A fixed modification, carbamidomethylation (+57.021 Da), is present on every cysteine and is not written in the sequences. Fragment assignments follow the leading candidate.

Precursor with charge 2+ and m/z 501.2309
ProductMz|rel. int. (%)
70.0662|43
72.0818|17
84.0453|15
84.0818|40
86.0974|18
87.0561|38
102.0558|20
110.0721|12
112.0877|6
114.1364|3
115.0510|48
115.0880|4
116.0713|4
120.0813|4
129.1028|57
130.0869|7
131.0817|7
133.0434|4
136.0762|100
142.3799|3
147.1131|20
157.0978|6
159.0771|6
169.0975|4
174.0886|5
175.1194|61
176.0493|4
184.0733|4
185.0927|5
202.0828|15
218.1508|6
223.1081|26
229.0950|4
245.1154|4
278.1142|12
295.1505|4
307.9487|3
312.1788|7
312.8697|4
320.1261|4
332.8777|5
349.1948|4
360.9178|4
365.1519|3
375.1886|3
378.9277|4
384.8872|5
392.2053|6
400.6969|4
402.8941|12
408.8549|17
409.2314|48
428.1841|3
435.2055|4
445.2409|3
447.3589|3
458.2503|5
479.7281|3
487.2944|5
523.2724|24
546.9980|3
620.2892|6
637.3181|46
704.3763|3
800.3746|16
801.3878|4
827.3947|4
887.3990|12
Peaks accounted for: 175.1194: y1 +R, 312.1788: y2 +H, 409.2314: y3 +P, 523.2724: y4 +N, 637.3181: y5 +N, 800.3746: y6 +Y, 400.6969: y6^2+, 887.3990: y7 +S, 115.0510: b1 +(carb)-A, 202.0828: b2 +S, 365.1519: b3 +Y, 295.1505: y2-NH3, 392.2053: y3-NH3, 620.2892: y5-NH3, 435.2055: y7-H2O^2+, 184.0733: b2-H2O, 87.0561: a1, 174.0886: a2, 229.0950: internal NN, 278.1142: internal YN, 70.0662: P immonium, 110.0721: H immonium, 112.0877: R-NH3 immonium, 136.0762: Y immonium
Likeliest peptide: (carb)-ASYNNPHR - 99%
Modifications: carbamylation on the N-terminus | Molecular formula: C41H60N16O14 | Theoretical neutral mass: 1000.4475 Da | Intensity explained: 58% | Bonds covered: 7 of 7 | Order not shown by the fragments: none

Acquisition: The sample derives from Homo sapiens. Experimental condition: material: lung tissue; clinical group: lung squamous cell carcinoma tumor; method: label-free LC-MS/MS, Q Exactive, basic reversed-phase fractionation; fraction: bRPLC fraction 08. Proteins were subjected to digestion with trypsin. The fragmentation method was HCD.